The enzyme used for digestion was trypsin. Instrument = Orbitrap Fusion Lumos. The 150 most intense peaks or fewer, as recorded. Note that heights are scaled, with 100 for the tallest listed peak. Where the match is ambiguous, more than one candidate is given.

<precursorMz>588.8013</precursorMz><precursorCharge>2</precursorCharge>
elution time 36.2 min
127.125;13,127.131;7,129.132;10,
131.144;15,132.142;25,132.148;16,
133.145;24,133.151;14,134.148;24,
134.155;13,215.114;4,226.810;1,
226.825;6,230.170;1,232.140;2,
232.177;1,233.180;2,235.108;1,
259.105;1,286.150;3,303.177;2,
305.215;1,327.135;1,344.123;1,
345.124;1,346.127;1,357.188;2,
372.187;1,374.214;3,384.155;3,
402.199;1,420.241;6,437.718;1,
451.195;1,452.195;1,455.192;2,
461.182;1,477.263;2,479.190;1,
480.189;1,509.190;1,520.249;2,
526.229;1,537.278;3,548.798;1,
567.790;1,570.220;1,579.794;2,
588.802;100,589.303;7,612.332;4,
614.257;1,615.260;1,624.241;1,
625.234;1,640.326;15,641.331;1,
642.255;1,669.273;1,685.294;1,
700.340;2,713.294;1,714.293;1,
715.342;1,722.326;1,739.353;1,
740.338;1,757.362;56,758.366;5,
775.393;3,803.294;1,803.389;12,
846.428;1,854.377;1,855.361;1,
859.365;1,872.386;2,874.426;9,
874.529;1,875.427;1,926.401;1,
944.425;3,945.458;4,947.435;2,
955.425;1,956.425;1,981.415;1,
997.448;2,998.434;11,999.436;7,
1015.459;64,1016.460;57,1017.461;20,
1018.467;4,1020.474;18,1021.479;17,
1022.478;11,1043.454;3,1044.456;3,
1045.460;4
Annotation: tag reporter 127.125, tag reporter 127.131, tag reporter 129.132, tag reporter 131.144, tag reporter 132.142, tag reporter 132.148, tag reporter 133.145, tag reporter 133.151, tag reporter 134.148, tag reporter 134.155, y2-NH3 215.114, y2 232.140, int. YA 235.108, y3-NH3 286.150, y3 303.177, tag ion 305.215, int. YY 327.135, y4-NH3 357.188, y4 374.214, int. GYY 384.155, b1 420.241, int. GYYA 455.192, b2 477.263, y5-NH3 520.249, y5 537.278, prec-H2O 2+ 579.794, prec 2+ 588.802, prec 2+ isotope 589.303, a3 612.332, b3 640.326, b3 isotope 641.331, y6 700.340, y7-NH3 740.338, y7 757.362, y7 isotope 758.366, a4 775.393, b4 803.389, a5 846.428, b5 874.426, b5 isotope 875.427, b6 945.458
Ranking: {"(+304.21)-DGYYAAGR": "99%"}
Mods: a TMTpro tag on the N-terminus
Chemical formula: C46[13C]7H78N12[15N]2O16
Precursor error: -1.3 ppm
Explained intensity: 61%
Bonds covered: 6 of 7
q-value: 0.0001
Measured neutral mass: 1175.588 Da